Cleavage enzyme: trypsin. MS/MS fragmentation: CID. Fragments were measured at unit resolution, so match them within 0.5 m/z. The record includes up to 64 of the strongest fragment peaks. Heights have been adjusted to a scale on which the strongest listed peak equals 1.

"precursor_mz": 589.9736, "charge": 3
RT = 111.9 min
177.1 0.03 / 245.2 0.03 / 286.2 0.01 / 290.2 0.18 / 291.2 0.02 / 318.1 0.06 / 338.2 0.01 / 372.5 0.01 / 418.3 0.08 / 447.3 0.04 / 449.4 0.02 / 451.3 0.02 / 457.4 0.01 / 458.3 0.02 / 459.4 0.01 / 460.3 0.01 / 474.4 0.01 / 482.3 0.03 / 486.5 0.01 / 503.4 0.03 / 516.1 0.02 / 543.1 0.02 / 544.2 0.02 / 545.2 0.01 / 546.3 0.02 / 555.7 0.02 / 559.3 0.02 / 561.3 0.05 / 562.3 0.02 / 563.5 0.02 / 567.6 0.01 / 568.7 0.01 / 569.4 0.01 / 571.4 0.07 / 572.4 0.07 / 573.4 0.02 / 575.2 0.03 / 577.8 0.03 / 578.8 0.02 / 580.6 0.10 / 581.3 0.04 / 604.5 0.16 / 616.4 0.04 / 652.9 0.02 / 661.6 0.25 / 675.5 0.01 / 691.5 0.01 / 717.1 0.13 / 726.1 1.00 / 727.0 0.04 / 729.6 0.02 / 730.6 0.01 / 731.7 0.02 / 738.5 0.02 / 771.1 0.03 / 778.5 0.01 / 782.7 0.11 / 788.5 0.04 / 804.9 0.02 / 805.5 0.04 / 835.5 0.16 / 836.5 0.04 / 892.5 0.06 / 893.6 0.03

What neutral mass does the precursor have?
1766.899 Da, the result of (m/z minus 1.00728) times 3.

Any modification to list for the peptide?
Yes, list carbamidomethylation on the N-terminus.

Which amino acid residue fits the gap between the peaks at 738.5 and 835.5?
A residue mass of 97.1, that of proline (P), matches the observed gap of 97.0.

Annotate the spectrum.
- 738.5: y6
- 835.5: y7 +P
- 418.3: y7²⁺
- 482.3: y8²⁺ +K
- 604.5: y10²⁺ +PF
- 661.6: y11²⁺ +N
- 726.1: y12²⁺ +E
- 782.7: y13²⁺ +I
- 318.1: b2 +[Carbamidomethyl]-FI
- 447.3: b3 +E
- 561.3: b4 +N
- 805.5: b6 +PF
- 717.1: y12-H2O²⁺
- 290.2: a2
- 562.3: b4 M+1
- 836.5: y7 M+1

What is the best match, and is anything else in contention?
[Carbamidomethyl]-FIENPFKPGETLYR
Conf.: 85%
Competing matches: n/a

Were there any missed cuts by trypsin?
No.

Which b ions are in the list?
b2, b3, b4 and b6.